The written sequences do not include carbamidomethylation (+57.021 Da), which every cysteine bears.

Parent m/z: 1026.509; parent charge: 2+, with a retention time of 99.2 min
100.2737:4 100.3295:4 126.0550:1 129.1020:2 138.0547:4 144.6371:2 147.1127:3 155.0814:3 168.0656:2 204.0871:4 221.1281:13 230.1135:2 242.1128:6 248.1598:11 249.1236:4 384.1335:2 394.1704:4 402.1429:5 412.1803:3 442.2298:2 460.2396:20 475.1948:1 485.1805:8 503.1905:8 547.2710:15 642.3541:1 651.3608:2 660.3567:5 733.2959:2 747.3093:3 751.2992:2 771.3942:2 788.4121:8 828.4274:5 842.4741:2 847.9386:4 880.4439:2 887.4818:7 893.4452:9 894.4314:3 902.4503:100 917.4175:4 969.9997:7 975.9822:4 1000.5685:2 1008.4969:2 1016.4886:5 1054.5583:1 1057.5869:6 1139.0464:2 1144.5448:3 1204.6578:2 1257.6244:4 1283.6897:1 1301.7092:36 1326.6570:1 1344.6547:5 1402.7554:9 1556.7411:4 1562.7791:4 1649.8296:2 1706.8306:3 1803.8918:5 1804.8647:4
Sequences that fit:
1. TFPGSCTPFGLVQLSPDTK (very high, 99%)
Molecular formula: C92H142N22O29S; Theoretical neutral mass: 2051.0034 Da; Share of listed intensity explained: 76%; Bond coverage: 17 of 18; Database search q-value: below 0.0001
What each peak is:
  129.1020 y1-H2O
  147.1127 y1
  155.0814 int PG
  221.1281 a2
  242.1128 int PGS
  248.1598 y2
  249.1236 b2
  402.1429 int PGSC
  442.2298 y4-H2O
  460.2396 y4
  503.1905 int PGSCT
  547.2710 y5
  651.3608 y12++
  660.3567 y6
  733.2959 b7-H2O
  751.2992 b7
  771.3942 y7-NH3
  788.4121 y7
  887.4818 y8
  893.4452 y17-H2O++
  902.4503 y17++
  975.9822 y18++
  1000.5685 y9
  1057.5869 y10
  1204.6578 y11
  1283.6897 y12-H2O
  1301.7092 y12
  1402.7554 y13
  1562.7791 y14
  1649.8296 y15
  1706.8306 y16
  1803.8918 y17
  1804.8647 b17

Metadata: Proteins were subjected to digestion with trypsin. MS instrument: Orbitrap Exploris 480 | fragmentation: HCD.